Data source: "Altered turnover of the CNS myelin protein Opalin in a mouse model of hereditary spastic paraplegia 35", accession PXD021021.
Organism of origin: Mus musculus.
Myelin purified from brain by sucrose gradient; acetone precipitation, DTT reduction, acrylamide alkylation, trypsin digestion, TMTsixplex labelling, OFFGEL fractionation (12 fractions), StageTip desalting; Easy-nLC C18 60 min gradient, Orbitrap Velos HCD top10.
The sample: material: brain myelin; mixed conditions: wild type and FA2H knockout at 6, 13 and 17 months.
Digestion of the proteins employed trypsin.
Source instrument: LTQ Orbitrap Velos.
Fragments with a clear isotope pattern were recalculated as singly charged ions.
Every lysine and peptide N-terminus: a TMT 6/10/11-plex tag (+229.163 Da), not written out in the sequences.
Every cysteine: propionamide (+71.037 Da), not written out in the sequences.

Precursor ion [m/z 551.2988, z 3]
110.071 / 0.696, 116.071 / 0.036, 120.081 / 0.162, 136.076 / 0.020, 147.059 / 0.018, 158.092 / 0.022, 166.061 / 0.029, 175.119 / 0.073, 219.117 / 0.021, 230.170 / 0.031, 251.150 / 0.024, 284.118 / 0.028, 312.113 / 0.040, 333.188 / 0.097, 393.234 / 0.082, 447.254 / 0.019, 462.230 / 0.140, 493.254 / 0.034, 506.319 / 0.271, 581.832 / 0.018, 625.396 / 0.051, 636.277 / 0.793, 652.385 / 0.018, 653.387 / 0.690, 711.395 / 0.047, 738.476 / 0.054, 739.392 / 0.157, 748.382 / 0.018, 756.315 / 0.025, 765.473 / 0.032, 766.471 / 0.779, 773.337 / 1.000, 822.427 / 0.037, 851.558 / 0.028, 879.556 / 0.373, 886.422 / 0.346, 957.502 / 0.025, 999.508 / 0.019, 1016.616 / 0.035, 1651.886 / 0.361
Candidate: YLFLIHCEGTR (confident, 99%)
Monoisotopic mass: 1650.8755 Da; Share of listed intensity explained: 95%; Cleavages seen: 9 of 10; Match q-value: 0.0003; Protein match: 1-acyl-sn-glycerol-3-phosphate acyltransferase delta (Agpat4, Q8K4X7); Residues: 169-179; Species: Mus musculus; Measured neutral mass: 1650.875 Da; Order not fixed by the main ion series: G9-T10
Ion assignments:
175.119,y1
333.188,y3
462.230,y4
636.277,y5
773.337,y6
886.422,y7
999.508,y8
393.234,b1
506.319,b2
653.387,b3
766.471,b4
879.556,b5
1016.616,b6
739.392,b10^2
158.092,y1-NH3
756.315,y6-NH3
625.396,a3
738.476,a4
851.558,a5
1651.886,p
251.150,int. IH
284.118,int. HC-CO
312.113,int. HC
110.071,imm(H)
120.081,imm(F)
136.076,imm(Y)
230.170,whole tag